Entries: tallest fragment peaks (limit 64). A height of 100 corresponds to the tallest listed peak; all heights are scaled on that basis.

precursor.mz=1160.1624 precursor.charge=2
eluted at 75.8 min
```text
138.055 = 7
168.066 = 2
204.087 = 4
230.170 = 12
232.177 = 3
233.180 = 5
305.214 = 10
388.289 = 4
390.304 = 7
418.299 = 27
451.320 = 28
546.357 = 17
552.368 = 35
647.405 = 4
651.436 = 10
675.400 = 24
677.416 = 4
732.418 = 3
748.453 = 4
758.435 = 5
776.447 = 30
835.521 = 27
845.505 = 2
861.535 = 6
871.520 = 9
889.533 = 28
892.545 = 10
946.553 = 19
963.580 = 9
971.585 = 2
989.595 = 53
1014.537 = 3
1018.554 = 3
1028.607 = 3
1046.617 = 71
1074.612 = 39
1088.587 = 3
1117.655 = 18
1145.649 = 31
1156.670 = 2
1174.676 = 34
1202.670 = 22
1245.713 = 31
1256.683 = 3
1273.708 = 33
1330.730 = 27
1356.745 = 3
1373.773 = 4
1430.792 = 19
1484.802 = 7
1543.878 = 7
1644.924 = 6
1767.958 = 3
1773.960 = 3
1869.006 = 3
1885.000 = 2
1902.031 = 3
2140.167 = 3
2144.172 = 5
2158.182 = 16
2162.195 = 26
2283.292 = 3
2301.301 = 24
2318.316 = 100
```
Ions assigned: 451.320 y1; 552.368 y2; 651.436 y3; 835.521 y5; 892.545 y6; 989.595 y7; 1046.617 y8; 1117.655 y9; 1174.676 y10; 1245.713 y11; 1373.773 y12; 1430.792 y13; 1543.878 y14; 1644.924 y15; 1773.960 y16; 1902.031 y17; 418.299 b1; 546.357 b2; 675.400 b3; 776.447 b4; 889.533 b5; 946.553 b6; 1074.612 b7; 1145.649 b8; 1202.670 b9; 1273.708 b10; 1330.730 b11; 1484.802 b13; 1767.958 b16; 1869.006 b17; 971.585 y7-H2O; 1028.607 y8-H2O; 1156.670 y10-H2O; 1356.745 y12-NH3; 1885.000 y17-NH3; 758.435 b4-H2O; 871.520 b5-H2O; 1256.683 b10-NH3; 390.304 a1; 647.405 a3; 748.453 a4; 861.535 a5; 305.214 tag ion
Candidates, best first:
- [TMTpro]-LQETLGQAGAGPGPSVTK[TMTpro] [near certain, 99%]
Modifications: a TMTpro tag on the N-terminus and a TMTpro tag on K18 | Formula: C89[13C]14H173N23[15N]4O32 | Theoretical neutral mass: 2318.3091 Da | Precursor mass error: +0.5 ppm | Matched intensity: 75% | Backbone bonds with an ion: 16 of 17 | Protein match: Tyrosine-protein phosphatase non-receptor type 23 (Ptpn23, O88902) | Residues: 298-315 | Taxon: Rattus norvegicus | Neutral mass: 2318.310 Da

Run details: Organism(s): Rattus norvegicus. Sample details: material: hippocampus; time: young adult (8 weeks old at start); tmt mix: ethanol gavage and water gavage rats; fraction: 7. Peptides were generated by digestion with trypsin. Instrument = Q Exactive HF.